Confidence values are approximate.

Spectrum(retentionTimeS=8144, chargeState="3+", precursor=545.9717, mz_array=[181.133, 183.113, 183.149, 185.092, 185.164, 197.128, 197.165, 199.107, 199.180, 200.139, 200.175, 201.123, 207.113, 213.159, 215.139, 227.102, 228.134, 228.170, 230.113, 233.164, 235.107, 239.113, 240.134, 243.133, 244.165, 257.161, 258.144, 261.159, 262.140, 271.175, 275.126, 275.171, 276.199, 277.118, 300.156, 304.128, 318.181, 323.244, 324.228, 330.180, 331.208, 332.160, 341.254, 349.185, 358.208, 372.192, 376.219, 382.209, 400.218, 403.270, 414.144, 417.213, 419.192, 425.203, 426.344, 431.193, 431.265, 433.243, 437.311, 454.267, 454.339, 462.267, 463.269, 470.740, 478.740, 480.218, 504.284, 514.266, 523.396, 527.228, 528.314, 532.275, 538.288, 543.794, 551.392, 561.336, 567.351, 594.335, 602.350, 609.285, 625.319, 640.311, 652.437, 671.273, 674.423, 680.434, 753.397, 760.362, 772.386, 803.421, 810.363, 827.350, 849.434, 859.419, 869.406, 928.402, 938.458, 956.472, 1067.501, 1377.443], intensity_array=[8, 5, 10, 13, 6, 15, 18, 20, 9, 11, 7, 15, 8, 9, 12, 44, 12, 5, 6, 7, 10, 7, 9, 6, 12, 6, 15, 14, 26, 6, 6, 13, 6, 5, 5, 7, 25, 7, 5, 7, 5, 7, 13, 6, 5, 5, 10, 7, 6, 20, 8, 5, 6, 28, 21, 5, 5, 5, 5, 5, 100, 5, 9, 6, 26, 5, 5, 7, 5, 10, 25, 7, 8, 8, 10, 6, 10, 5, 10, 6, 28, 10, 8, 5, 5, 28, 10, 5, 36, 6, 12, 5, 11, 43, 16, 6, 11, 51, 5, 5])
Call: KVLIPEPSFSLYDK
Conf.: very high
Could also be: none in contention
PTMs: none
Molecular formula: C78H122N16O22
Calculated monoisotopic mass: 1634.8920 Da
Error: +0.8 ppm
Explained intensity: 42%
Bonds covered: 11 of 13
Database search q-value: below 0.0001
Observed mass: 1634.893 Da
What each peak is: a2 200.175, b2 228.170, y2 262.140, b5(2+) 276.199, b3-H2O 323.244, b3-NH3 324.228, internal-PSF 332.160, b3 341.254, internal-PSFS 419.192, y3 425.203, a4 426.344, b4-NH3 437.311, b4 454.339, y8(2+) 478.740, a5 523.396, internal-PSFSL 532.275, y4 538.288, b5 551.392, y5 625.319, a6 652.437, b6 680.434, y6 772.386, y7 859.419, y8-H2O 938.458, y8 956.472, y9-H2O 1067.501
Likely interfering peptide: HHPDFEPVLVLSSR [z=3] - b2 275.126, y3 349.185, y4 462.267, y5 561.336, y6 674.423

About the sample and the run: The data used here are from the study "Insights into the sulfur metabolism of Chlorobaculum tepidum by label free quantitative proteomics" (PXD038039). The biological material was derived from Chlorobaculum tepidum TLS. Recorded for this sample: material: whole cell lysate; time: 20 hours post incubation. Protease: trypsin. The fragments were produced by HCD.